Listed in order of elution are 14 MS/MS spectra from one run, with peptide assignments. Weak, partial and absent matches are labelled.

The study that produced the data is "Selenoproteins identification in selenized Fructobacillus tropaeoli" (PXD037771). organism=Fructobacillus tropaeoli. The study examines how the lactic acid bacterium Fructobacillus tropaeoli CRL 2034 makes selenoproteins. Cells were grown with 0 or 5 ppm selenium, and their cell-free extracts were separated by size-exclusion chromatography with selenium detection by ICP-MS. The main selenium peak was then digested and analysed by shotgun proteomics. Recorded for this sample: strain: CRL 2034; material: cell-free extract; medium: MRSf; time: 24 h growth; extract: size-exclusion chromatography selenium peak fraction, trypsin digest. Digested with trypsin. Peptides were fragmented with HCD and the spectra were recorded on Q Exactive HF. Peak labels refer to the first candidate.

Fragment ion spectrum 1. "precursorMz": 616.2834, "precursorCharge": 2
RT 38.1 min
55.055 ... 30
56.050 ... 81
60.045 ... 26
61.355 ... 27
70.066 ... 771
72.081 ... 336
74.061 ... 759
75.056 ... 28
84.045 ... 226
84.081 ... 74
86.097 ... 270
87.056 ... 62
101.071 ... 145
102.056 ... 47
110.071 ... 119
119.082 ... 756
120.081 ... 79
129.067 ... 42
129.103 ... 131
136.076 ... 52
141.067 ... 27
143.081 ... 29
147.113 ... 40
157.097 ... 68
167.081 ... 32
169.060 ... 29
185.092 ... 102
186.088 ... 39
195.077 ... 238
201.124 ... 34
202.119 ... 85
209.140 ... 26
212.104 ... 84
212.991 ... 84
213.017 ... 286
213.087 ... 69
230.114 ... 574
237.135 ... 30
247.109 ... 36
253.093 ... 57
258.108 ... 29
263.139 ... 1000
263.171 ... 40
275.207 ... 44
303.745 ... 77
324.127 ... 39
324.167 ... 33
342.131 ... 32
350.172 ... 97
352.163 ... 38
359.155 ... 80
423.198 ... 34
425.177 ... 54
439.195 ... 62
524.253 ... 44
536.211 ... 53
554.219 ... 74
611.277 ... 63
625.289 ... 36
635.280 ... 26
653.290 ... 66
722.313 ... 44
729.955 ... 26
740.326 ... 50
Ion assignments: no assignments
Proposed sequence: none found

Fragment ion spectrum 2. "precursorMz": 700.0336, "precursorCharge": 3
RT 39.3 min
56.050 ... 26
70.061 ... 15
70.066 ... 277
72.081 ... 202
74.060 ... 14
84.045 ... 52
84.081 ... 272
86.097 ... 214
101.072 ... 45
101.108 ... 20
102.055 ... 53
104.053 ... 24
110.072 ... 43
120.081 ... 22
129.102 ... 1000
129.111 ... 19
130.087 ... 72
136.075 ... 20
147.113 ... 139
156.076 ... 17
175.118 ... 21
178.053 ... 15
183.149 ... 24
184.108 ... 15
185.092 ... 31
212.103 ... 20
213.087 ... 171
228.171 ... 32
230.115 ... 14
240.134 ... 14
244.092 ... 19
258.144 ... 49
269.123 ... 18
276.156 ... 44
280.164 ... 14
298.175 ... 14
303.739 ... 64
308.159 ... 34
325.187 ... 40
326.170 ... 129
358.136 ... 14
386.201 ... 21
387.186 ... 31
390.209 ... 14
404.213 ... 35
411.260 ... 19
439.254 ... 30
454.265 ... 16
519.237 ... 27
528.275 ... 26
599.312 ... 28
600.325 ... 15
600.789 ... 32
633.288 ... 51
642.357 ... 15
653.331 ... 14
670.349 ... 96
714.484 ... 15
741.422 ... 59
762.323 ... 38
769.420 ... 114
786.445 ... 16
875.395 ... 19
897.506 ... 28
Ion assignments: y1 (147.113), y1^2 (74.060), y2 (276.156), y3 (404.213), y4 (519.237), y5 (633.288), y6 (762.323), y7 (875.395), y10^2 (600.789), b4 (528.275), b5 (599.312), b6 (670.349), b7 (769.420), b8 (897.506), y1-18 (129.102), y1-17 (130.087), y2-18 (258.144), y3-18 (386.201), y3-17 (387.186), b2-17 (269.123), b6-17 (653.331), a1 (102.055), a6 (642.357), a7 (741.422), internal-PD-28 (185.092), internal-PD (213.087), internal-VK (228.171), internal-EN (244.092), internal-PDL (326.170), internal-NDQ (358.136), internal-PDLL (439.254), internal-KPDL (454.265), Imm-P (70.066), Imm-V (72.081), Imm-E-18 (84.045), Imm-K-17 (84.081), Imm-L/I (86.097), Imm-Q (101.072), Imm-K (101.108)
Proposed sequence: ERIEAAVKPDLLENDQEK as its M+1 isotope 99%

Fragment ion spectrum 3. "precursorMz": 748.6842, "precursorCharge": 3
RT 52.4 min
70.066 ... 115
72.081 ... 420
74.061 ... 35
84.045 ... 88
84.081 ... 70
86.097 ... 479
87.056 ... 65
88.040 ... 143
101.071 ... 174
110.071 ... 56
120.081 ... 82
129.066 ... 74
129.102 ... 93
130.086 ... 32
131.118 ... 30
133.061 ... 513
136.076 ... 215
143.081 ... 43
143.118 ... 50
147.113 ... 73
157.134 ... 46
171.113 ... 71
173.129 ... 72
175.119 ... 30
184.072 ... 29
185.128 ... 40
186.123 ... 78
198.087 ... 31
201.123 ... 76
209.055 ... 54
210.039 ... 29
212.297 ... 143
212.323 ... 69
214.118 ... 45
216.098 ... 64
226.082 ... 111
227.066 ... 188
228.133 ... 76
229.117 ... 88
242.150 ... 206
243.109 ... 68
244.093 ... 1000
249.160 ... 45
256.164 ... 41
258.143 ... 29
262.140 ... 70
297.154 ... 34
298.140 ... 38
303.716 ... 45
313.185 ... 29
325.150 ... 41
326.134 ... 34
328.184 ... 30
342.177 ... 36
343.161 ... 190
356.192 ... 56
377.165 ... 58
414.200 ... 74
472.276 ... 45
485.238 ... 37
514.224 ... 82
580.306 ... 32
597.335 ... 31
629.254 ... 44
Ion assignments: y1 (147.113), y1^2 (74.061), y2 (262.140), y3 (377.165), y4 (514.224), y5 (629.254), b2 (244.093), b3 (343.161), b4 (414.200), b5 (485.238), y1-18 (129.102), y1-17 (130.086), b2-18 (226.082), b2-17 (227.066), b3-18 (325.150), b3-17 (326.134), b6-18 (580.306), a1 (88.040), a2 (216.098), internal-AA (143.081), internal-VA-28 (143.118), internal-AL-28 (157.134), internal-VA (171.113), internal-AL (185.128), internal-NV-28 (186.123), internal-LD-28 (201.123), internal-NV (214.118), internal-QV (228.133), internal-LD (229.117), internal-LQ (242.150), internal-QN (243.109), internal-AAL (256.164), internal-ALQ (313.185), internal-QNV (342.177), internal-LQN (356.192), Imm-V (72.081), Imm-Q-17 (84.045), Imm-K-17 (84.081), Imm-L/I (86.097), Imm-N (87.056), Imm-Q (101.071), Imm-H (110.071), Imm-Y (136.076)
Proposed sequence: DQVAALQNVYDN(deam)GILDHDDK 60% or DQVAALQN(deam)VYDNGILDHDDK 20%

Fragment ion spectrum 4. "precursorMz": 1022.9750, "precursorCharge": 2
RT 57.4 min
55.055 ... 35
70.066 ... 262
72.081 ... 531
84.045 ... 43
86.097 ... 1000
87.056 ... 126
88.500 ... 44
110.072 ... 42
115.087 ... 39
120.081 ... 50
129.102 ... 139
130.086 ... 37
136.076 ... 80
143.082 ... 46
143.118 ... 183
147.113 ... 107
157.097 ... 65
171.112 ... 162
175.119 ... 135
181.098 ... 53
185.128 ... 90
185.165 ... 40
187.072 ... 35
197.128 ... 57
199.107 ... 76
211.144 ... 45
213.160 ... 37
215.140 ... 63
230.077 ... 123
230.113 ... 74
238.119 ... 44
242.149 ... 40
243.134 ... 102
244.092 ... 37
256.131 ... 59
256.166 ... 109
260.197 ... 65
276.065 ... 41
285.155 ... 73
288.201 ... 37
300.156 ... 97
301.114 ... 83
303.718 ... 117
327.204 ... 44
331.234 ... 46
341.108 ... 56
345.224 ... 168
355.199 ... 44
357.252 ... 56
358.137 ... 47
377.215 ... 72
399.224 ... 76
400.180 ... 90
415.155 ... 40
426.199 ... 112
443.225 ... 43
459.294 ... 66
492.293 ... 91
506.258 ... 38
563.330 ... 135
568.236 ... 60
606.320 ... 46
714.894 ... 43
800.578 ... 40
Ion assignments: y1 (175.119), y2 (288.201), y3 (345.224), y4 (492.293), y5 (563.330), b2 (171.112), b3 (285.155), b4 (400.180), b6-17 (568.236), a2 (143.118), internal-NDA (301.114), internal-NDAN (415.155), Imm-E-18 (84.045), Imm-L/I (86.097), Imm-N (87.056), Imm-F (120.081), Imm-Y (136.076)
Proposed sequence: GLNDANYGASDQEFAFGLR 80%

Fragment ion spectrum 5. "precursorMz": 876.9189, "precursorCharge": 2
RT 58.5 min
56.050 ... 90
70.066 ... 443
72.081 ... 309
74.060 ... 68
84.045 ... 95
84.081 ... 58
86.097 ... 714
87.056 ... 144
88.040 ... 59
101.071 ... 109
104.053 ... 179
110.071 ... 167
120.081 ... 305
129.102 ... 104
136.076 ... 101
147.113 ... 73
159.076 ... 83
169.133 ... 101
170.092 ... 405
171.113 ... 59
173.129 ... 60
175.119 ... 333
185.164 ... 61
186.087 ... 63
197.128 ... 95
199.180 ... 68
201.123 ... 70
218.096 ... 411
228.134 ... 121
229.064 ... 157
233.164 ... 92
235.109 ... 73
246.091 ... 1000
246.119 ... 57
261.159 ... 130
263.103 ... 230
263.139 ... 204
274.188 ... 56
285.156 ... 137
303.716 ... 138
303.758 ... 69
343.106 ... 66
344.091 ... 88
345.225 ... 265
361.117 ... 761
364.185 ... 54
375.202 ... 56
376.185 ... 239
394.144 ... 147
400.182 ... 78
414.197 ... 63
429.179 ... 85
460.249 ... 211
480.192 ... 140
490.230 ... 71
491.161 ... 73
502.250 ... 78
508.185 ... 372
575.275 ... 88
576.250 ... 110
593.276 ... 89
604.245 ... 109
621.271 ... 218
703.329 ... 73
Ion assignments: y1 (175.119), y2 (274.188), y3 (345.225), y4 (460.249), y5 (575.275), y6 (703.329), b2 (246.091), b3 (361.117), b4 (508.185), b5 (621.271), b2-17 (229.064), b3-18 (343.106), b3-17 (344.091), b4-17 (491.161), b5-17 (604.245), a1 (87.056), a2 (218.096), a4 (480.192), a5 (593.276), internal-AV (171.113), internal-FL-28 (233.164), internal-DF-28 (235.109), internal-FL (261.159), internal-DF (263.103), internal-DFL (376.185), internal-MDF (394.144), Imm-V (72.081), Imm-E-18 (84.045), Imm-L/I (86.097), Imm-D (88.040), Imm-Q (101.071), Imm-M (104.053), Imm-F (120.081)
Proposed sequence: NMDFLIVSEQDDAVR as its M+1 isotope 99%

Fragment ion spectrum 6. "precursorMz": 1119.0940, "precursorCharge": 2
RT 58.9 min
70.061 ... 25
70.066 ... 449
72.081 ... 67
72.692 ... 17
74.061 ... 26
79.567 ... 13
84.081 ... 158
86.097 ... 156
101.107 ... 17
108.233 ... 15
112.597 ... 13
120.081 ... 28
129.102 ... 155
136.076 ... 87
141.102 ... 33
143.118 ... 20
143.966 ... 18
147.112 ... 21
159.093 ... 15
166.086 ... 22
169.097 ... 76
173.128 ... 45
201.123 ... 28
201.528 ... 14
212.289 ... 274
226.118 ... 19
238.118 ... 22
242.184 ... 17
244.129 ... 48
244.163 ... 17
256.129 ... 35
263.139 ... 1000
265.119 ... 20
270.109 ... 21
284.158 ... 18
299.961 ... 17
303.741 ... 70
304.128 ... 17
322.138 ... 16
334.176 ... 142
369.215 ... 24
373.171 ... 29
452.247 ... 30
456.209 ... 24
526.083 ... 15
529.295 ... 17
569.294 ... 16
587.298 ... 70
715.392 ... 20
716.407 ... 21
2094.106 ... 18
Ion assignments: y1 (166.086), y2 (263.139), y3 (334.176), b2 (244.129), b3 (373.171), b5 (587.298), b6 (715.392), b2-18 (226.118), b4-18 (456.209), b5-18 (569.294), a1 (101.107), internal-AP-28 (141.102), internal-AP (169.097), internal-TV-28 (173.128), internal-TV (201.123), internal-PGT-18 (238.118), internal-IK (242.184), internal-PGT (256.129), internal-TY (265.119), internal-GTY-18 (304.128), internal-GTY (322.138), internal-PGTL (369.215), Imm-P (70.066), Imm-V (72.081), Imm-T (74.061), Imm-K-17 (84.081), Imm-L/I (86.097), Imm-F (120.081), Imm-Y (136.076)
Proposed sequence: KDETIKPGTLTVGLEGTYAPF 90%

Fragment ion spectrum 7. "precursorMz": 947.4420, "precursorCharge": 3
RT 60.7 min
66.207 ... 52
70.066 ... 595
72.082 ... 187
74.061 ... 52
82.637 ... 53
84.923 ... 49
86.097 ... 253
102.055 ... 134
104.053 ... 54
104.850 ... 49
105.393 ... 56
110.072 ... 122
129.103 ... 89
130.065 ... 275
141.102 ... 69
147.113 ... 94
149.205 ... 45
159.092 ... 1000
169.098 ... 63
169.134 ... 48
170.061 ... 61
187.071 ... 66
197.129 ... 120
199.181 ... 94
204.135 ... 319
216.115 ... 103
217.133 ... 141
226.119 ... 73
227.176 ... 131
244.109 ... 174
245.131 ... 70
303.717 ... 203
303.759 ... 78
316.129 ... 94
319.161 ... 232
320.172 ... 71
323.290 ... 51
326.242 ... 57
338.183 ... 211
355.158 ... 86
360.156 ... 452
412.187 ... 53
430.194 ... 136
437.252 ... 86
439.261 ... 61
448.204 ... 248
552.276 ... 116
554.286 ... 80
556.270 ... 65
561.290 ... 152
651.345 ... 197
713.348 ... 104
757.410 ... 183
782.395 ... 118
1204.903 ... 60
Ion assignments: y1 (147.113), y1^2 (74.061), y2 (204.135), y3 (319.161), y4 (448.204), y5 (561.290), y7 (757.410), b3 (338.183), b4 (437.252), b5 (552.276), b6 (651.345), b7 (782.395), y1-18 (129.103), y4-18 (430.194), b3-18 (320.172), internal-PA-28 (141.102), internal-PA (169.098), internal-PV-28 (169.134), internal-GE (187.071), internal-PV (197.129), internal-GW-28 (216.115), internal-PF-28 (217.133), internal-PAG (226.119), internal-GW (244.109), internal-PF (245.131), internal-WE (316.129), internal-DPF (360.156), internal-PVIED (554.286), Imm-P (70.066), Imm-V (72.082), Imm-L/I (86.097), Imm-E (102.055), Imm-M (104.053), Imm-H (110.072), Imm-W (159.092)
Proposed sequence: LSHVDVMPAGEGWETDPFDPVIEDGK 90%

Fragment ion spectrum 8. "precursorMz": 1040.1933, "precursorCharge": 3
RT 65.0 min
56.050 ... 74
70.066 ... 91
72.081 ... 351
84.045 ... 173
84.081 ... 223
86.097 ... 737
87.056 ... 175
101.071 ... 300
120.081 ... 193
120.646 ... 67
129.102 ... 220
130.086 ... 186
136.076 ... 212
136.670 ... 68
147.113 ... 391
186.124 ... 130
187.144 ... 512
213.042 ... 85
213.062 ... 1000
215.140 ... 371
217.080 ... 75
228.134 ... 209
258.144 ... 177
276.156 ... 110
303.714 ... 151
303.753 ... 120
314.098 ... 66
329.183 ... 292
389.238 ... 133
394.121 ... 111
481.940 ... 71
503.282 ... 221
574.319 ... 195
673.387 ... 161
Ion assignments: y1 (147.113), y2 (276.156), y3 (389.238), y4 (503.282), y5 (574.319), y6 (673.387), b2 (215.140), b3 (329.183), y1-18 (129.102), y1-17 (130.086), y2-18 (258.144), a2 (187.144), internal-DT (217.080), internal-LN (228.134), Imm-V (72.081), Imm-E-18 (84.045), Imm-K-17 (84.081), Imm-L/I (86.097), Imm-N (87.056), Imm-Q (101.071), Imm-Y (136.076)
Proposed sequence: TLNVGNTGHYIVQYDDTLLAEQVANLEK 90%

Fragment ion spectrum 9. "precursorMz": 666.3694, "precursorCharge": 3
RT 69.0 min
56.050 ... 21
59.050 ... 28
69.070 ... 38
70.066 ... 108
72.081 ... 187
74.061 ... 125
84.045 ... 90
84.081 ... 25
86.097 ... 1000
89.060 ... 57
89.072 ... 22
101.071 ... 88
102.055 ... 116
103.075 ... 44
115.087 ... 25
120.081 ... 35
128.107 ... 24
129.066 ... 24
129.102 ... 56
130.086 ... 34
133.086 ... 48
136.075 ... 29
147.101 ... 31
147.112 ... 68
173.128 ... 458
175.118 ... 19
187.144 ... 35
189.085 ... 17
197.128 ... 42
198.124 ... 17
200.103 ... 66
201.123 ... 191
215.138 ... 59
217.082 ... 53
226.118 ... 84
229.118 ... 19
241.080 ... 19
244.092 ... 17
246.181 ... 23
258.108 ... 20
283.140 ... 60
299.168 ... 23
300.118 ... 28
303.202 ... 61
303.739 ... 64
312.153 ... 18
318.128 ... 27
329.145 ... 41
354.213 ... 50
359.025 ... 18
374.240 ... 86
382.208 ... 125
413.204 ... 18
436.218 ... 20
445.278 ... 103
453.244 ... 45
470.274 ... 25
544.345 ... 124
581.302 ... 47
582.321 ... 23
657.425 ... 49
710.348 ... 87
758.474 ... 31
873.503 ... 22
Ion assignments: y1 (147.112), y1^2 (74.061), y2 (246.181), y3 (303.202), y4 (374.240), y5 (445.278), y6 (544.345), y7 (657.425), y8 (758.474), y9 (873.503), b2 (201.123), b6 (582.321), y1-18 (129.102), y1-17 (130.086), a2 (173.128), internal-AG (129.066), internal-IT-28 (187.144), internal-TD-28 (189.085), internal-VP (197.128), internal-PQ-28 (198.124), internal-AQ (200.103), internal-IT (215.138), internal-TD (217.082), internal-PQ (226.118), internal-QE (258.108), internal-PQG (283.140), internal-VAQ (299.168), internal-TDT-18 (300.118), internal-TDT (318.128), internal-AQE (329.145), internal-VPQG (382.208), internal-PQGVA (453.244), internal-PQGVAQ (581.302), Imm-P (70.066), Imm-V (72.081), Imm-E-18 (84.045), Imm-K-17 (84.081), Imm-L/I (86.097), Imm-Q (101.071), Imm-E (102.055)
Proposed sequence: TVPQGVAQEITDTLVAAGVK 99%

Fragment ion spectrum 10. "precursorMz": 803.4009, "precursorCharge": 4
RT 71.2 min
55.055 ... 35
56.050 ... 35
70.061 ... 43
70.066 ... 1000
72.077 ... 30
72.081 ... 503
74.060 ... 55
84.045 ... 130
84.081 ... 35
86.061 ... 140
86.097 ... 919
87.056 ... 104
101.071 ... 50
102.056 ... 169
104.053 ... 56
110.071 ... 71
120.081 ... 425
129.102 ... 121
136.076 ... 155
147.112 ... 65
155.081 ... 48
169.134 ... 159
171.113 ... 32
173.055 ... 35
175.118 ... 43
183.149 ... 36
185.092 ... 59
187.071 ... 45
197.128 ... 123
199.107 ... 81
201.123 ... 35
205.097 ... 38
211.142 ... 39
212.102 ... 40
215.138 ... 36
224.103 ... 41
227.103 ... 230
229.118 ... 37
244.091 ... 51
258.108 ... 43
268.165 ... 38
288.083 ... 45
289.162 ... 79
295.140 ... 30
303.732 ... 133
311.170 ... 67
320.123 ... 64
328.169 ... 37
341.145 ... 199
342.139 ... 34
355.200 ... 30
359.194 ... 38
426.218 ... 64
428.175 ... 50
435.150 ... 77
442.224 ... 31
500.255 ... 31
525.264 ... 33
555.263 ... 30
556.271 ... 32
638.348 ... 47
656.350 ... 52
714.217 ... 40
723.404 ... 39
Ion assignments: y1 (175.118), y3 (289.162), y4 (426.218), y5 (555.263), b2 (185.092), b4 (355.200), b5 (442.224), b7 (656.350), y4-17^2 (205.097), b6-18 (525.264), b7-18 (638.348), internal-PV-28 (169.134), internal-IG (171.113), internal-GD (173.055), internal-PI-28 (183.149), internal-GE (187.071), internal-PV (197.128), internal-PE-28 (199.107), internal-PI (211.142), internal-NP (212.102), internal-TI (215.138), internal-PE (227.103), internal-EN (244.091), internal-PIG (268.165), internal-GDD (288.083), internal-NPV (311.170), internal-FGD (320.123), internal-PVM (328.169), internal-PEN (341.145), internal-IGST (359.194), internal-FGDD (435.150), internal-PVMTA (500.255), Imm-P (70.066), Imm-V (72.081), Imm-T (74.060), Imm-E-18 (84.045), Imm-L/I (86.097), Imm-N (87.056), Imm-E (102.056), Imm-M (104.053), Imm-H (110.071), Imm-F (120.081), y5 iso1 (556.271)
Proposed sequence: SPIGSTILFGDDPENPVMTATIVGELEHGGR as its M+1 isotope 80%

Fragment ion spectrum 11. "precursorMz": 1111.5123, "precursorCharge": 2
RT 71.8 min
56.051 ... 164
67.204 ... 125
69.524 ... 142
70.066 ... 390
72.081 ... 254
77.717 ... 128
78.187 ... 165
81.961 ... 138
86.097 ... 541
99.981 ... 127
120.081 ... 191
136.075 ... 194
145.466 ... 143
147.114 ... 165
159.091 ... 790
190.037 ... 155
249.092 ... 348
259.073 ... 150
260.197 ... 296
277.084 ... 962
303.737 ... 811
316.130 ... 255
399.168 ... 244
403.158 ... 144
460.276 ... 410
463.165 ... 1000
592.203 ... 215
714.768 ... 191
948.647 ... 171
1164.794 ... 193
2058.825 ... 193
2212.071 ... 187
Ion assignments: y1 (147.114), y2 (260.197), y4 (460.276), b2 (277.084), b3 (463.165), b4 (592.203), b2-18 (259.073), b3-64 (399.168), a2 (249.092), internal-EW (316.130), internal-WES (403.158), Imm-P (70.066), Imm-V (72.081), Imm-L/I (86.097), Imm-F (120.081), Imm-Y (136.075), Imm-W (159.091)
Proposed sequence: M(ox)EWESFFEPYTQAVAELK as its M+1 isotope 85%

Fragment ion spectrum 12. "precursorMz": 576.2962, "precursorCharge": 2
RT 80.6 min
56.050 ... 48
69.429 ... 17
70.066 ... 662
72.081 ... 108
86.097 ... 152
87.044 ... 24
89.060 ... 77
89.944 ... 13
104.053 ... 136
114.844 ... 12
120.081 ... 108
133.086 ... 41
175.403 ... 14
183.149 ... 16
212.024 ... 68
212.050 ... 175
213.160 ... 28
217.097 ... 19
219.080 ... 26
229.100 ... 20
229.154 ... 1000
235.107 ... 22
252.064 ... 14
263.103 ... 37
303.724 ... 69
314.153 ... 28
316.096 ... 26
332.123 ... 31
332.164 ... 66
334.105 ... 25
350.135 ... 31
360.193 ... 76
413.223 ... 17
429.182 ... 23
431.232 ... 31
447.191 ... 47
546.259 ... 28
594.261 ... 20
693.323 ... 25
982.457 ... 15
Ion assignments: y2 (229.154), y3 (360.193), b2 (263.103), b3 (350.135), b5 (594.261), b6 (693.323), b3-18 (332.123), a2 (235.107), internal-LV (213.160), internal-SM (219.080), internal-MP (229.100), internal-SML-18 (314.153), internal-DSM-18 (316.096), internal-SML (332.164), internal-DSM (334.105), internal-SMLV (431.232), internal-DSML (447.191), Imm-P (70.066), Imm-V (72.081), Imm-L/I (86.097), Imm-M (104.053), Imm-F (120.081)
Proposed sequence: FDSMLVVMPL 99%

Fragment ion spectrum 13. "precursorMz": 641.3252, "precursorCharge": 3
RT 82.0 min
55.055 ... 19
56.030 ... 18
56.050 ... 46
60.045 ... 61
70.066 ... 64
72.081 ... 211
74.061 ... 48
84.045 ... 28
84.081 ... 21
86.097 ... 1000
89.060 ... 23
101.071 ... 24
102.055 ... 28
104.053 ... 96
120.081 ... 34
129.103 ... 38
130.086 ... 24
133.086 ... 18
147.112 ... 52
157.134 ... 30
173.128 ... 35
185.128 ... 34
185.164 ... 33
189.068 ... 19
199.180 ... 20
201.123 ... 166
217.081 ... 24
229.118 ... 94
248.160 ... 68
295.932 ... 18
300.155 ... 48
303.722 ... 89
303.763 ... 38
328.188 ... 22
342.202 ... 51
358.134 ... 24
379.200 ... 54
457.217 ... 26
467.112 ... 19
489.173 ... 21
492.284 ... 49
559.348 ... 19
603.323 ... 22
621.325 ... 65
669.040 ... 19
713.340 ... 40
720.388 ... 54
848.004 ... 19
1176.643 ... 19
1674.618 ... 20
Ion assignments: y1 (147.112), y1^2 (74.061), y2 (248.160), y3 (379.200), y4 (492.284), y5 (621.325), y6 (720.388), b2 (189.068), b5 (489.173), y1-18 (129.103), y1-17 (130.086), internal-LA-28 (157.134), internal-SL-28 (173.128), internal-LA (185.128), internal-SL (201.123), internal-DL (229.118), internal-LAD (300.155), internal-DLV (328.188), internal-LVE (342.202), internal-GGQD (358.134), Imm-S (60.045), Imm-V (72.081), Imm-E-18 (84.045), Imm-K-17 (84.081), Imm-L/I (86.097), Imm-Q (101.071), Imm-E (102.055), Imm-M (104.053)
Proposed sequence: MGGQDLTSLADLVELMTK 90%

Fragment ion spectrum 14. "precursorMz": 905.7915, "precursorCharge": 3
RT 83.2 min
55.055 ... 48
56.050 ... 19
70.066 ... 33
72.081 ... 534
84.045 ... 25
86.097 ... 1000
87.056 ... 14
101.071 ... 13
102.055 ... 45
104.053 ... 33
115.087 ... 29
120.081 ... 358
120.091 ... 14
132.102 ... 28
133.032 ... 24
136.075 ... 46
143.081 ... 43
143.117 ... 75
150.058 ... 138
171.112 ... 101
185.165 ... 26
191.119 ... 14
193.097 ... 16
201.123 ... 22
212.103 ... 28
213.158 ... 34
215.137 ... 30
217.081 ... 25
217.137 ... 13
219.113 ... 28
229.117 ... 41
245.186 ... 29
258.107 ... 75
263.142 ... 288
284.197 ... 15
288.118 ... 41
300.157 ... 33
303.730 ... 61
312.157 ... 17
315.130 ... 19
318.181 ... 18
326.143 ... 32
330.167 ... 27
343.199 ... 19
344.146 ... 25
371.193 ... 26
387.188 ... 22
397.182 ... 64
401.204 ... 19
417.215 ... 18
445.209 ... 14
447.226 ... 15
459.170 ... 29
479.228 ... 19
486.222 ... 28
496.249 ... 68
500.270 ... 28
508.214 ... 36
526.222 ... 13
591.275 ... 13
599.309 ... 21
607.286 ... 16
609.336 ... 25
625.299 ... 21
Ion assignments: y1 (150.058), y2 (263.142), b2 (143.081), b3 (258.107), b4 (371.193), b5 (486.222), b6 (599.309), a2 (115.087), a4 (343.199), internal-AV-28 (143.117), internal-AV (171.112), internal-VI-28 (185.165), internal-FA-28 (191.119), internal-DL-28 (201.123), internal-PN (212.103), internal-VI (213.158), internal-IT (215.137), internal-TD (217.081), internal-FA (219.113), internal-DL (229.117), internal-AVI (284.197), internal-TDA (288.118), internal-ADL (300.157), internal-ITD-18 (312.157), internal-NEA (315.130), internal-AVF (318.181), internal-ITD (330.167), internal-DLD (344.146), internal-TDAV (387.188), internal-PNNA (397.182), internal-ITDA (401.204), internal-EAVF (447.226), internal-PNNAV (496.249), internal-PNNAVI (609.336), Imm-P (70.066), Imm-V (72.081), Imm-E-18 (84.045), Imm-L/I (86.097), Imm-N (87.056), Imm-E (102.055), Imm-M (104.053), Imm-F (120.081)
Proposed sequence: AADLDLNEAVFAVEPNNAVITDAVLM 60%